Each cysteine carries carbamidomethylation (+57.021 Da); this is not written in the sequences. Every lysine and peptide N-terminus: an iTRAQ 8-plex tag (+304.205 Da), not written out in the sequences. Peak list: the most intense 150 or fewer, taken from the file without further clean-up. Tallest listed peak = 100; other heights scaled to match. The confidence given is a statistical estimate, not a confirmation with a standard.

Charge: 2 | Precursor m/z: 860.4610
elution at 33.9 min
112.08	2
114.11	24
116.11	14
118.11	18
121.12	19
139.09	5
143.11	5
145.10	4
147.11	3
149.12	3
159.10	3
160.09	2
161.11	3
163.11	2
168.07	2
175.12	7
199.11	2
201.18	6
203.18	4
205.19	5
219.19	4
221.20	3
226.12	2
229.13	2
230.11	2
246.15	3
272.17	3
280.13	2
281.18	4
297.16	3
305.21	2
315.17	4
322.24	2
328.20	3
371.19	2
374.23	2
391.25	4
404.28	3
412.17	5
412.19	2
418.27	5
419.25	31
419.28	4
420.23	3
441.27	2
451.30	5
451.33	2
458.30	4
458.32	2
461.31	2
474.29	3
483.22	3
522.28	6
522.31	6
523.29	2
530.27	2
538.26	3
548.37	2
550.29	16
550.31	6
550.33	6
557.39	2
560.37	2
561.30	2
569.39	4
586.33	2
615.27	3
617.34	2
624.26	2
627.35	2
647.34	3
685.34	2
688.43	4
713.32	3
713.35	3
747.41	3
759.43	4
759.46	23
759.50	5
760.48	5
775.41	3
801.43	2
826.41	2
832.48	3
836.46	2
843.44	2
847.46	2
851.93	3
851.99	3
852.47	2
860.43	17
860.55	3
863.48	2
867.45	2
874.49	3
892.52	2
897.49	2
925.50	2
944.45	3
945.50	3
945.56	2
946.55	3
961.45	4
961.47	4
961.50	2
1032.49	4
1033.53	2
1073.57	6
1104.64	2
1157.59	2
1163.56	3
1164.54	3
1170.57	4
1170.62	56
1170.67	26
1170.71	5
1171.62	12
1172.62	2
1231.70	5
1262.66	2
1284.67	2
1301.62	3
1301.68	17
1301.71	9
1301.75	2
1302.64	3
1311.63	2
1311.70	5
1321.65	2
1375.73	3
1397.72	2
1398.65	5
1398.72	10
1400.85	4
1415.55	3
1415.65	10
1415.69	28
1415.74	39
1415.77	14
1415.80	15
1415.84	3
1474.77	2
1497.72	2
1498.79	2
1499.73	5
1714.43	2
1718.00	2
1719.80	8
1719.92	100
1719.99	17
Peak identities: 175.12 y1 +R; 246.15 y2 +A; 458.30 y4 +LV; 688.43 y6 +MV; 759.46 y7 +A; 874.49 y8 +D; 1073.57 y10 +QA; 1170.62 y11 +P; 1301.68 y12 +M; 419.25 b1 +N; 550.29 b2 +M; 647.34 b3 +P; 775.41 b4 +Q; 961.47 b6 +AD; 1032.49 b7 +A; 1163.56 b8 +M; 1375.73 b10 +VL; 1474.77 b11 +V; 229.13 y2-NH3; 328.20 y3-NH3; 441.27 y4-NH3; 944.45 b6-NH3; 522.31 a2; 747.41 a4; 1719.92 p; 483.22 internal PQADA; 305.21 whole tag; 114.11 tag reporter; 116.11 tag reporter; 118.11 tag reporter; 121.12 tag reporter; 1171.62 y11 M+1; 1172.62 y11 M+2
Best match: NMPQADAMVLVAR - secure
Modified residues: only the fixed ones; Theoretical neutral mass: 1718.9115 Da; Explained intensity: 44%; Cleavages seen: 12 of 12; Protein match: Nuclear receptor coactivator 5 (NCOA5, A0ABI7XYF0)

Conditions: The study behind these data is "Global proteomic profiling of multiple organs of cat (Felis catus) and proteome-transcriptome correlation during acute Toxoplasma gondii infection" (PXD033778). Organism of origin: Felis catus. Recorded for this sample: time: 7 days post-infection. The proteins had been digested by trypsin. The peptides were measured on TripleTOF 5600.